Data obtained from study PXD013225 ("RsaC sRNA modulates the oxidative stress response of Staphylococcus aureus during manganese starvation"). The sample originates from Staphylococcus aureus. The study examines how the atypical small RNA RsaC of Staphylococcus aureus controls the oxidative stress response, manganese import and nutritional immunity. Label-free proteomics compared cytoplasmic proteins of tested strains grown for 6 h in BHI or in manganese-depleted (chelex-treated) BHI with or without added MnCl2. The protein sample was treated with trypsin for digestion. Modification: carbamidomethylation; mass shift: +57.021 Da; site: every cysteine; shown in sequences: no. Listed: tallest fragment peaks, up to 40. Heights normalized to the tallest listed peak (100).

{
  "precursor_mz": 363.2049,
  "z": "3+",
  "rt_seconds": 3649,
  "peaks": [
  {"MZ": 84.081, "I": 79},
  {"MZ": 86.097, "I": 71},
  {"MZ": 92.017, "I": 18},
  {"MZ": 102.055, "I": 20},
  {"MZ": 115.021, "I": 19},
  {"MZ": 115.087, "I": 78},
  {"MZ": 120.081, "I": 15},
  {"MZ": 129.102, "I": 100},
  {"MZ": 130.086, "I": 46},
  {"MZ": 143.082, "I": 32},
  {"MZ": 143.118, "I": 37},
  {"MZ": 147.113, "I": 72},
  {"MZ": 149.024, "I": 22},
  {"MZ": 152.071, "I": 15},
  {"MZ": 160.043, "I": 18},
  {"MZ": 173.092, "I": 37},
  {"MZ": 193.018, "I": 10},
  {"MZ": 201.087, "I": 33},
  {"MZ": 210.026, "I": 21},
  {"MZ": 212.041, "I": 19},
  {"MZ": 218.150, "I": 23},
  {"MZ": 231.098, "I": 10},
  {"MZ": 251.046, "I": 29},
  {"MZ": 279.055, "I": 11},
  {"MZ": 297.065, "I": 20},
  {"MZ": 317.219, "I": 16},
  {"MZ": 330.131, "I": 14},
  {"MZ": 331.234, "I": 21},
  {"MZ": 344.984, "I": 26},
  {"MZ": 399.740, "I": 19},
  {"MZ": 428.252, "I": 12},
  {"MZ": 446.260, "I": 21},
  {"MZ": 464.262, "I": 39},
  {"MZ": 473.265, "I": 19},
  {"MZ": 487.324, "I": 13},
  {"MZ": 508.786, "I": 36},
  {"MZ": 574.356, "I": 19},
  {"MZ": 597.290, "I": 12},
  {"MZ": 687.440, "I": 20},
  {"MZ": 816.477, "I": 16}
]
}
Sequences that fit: {"AAEELKDIAK": 0.99}
PTMs: none | Chemical formula: C47H82N12O17 | Monoisotopic mass: 1086.5921 Da | Precursor error: +0.7 ppm | Explained intensity: 71% | Cleavages seen: 9 of 9 | From protein: Probable manganese-dependent inorganic pyrophosphatase (ppaC, P65752) | Protein's organism: Staphylococcus aureus | Residues whose order the peaks leave open: none
Peak labels: 147.113 y1; 218.150 y2; 331.234 y3; 446.260 y4; 574.356 y5; 687.440 y6; 816.477 y7; 473.265 y8++; 508.786 y9++; 143.082 b2; 129.102 y1-H2O; 130.086 y1-NH3; 428.252 y4-H2O; 399.740 y7-H2O++; 464.262 y8-H2O++; 115.087 a2; 173.092 internal AE-CO; 201.087 internal AE; 330.131 internal AEE; 84.081 Imm-K-NH3; 86.097 Imm-L/I; 102.055 Imm-E